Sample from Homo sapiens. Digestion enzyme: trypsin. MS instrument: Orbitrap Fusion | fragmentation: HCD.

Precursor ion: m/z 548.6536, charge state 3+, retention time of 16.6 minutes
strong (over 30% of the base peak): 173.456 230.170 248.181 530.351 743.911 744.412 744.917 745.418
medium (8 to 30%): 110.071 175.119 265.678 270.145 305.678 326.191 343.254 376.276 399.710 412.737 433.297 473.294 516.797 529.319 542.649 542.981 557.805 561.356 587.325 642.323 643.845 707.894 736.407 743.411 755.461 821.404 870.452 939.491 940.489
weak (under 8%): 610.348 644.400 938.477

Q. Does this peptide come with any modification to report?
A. Yes, the peptide is modified: a TMT 6/10/11-plex tag on the N-terminus and a TMT 6/10/11-plex tag on K11.

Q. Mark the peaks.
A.
- 376.276: y(1) +K[+229.1629]
- 433.297: y(2) +G
- 530.351: y(3) +P
- 265.678: y(3)²⁺
- 644.400: y(4) +N
- 529.319: y(8)²⁺
- 587.325: b(3) +[+229.1629]-EID
- 557.805: b(8)²⁺
- 870.452: b(6)-NH3
- 542.649: parent-H2O³⁺
- 542.981: parent-NH3³⁺
- 230.170: whole tag

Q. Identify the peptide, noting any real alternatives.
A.
* [+229.1629]-EIDRGSLNPGK[+229.1629] (0.98)

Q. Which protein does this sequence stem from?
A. Hexokinase-1 (HK1, P19367), residues 280 to 290.

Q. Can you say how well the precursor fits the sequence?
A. Theory gives m/z 548.6542; the error is then -1.1 ppm.

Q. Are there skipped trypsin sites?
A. Yes: after R4 (1 in all).

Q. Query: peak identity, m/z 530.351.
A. The annotation at m/z 530.351 is y(3), which stands for the last 3 residues (PGK), charge 1+.